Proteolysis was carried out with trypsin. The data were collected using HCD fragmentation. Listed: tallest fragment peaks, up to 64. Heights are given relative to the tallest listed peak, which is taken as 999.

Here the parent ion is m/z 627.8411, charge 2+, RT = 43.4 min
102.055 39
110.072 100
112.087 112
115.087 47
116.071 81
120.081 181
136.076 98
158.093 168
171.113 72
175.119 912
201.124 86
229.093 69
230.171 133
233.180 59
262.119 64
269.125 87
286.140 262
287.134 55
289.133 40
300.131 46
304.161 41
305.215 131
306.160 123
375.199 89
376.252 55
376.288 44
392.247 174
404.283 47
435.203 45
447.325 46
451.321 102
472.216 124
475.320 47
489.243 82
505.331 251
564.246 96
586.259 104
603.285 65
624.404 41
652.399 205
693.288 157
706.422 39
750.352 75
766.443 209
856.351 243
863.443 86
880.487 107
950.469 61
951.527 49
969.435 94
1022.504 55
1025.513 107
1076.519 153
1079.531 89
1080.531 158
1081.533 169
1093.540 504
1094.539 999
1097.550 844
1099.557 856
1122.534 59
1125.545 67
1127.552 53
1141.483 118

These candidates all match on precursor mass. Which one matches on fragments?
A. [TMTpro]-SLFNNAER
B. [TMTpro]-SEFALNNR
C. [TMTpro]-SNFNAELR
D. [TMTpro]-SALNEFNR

(A)
Matched b and y ions per candidate: 13 for A, 3 for B, 4 for C and 3 for D.

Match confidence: 0.99
Interpreted peaks: 175.119 [y1 +R], 304.161 [y2 +E], 375.199 [y3 +A], 489.243 [y4 +N], 603.285 [y5 +N], 750.352 [y6 +F], 863.443 [y7 +L], 392.247 [b1 +[TMTpro]-S], 505.331 [b2 +L], 652.399 [b3 +F], 766.443 [b4 +N], 880.487 [b5 +N], 951.527 [b6 +A], 158.093 [y1-NH3], 287.134 [y2-NH3], 472.216 [y4-NH3], 586.259 [y5-NH3], 624.404 [a3], 300.131 [NNA internal], 102.055 [immonium E], 112.087 [immonium R-NH3], 120.081 [immonium F], 305.215 [cleaved tag]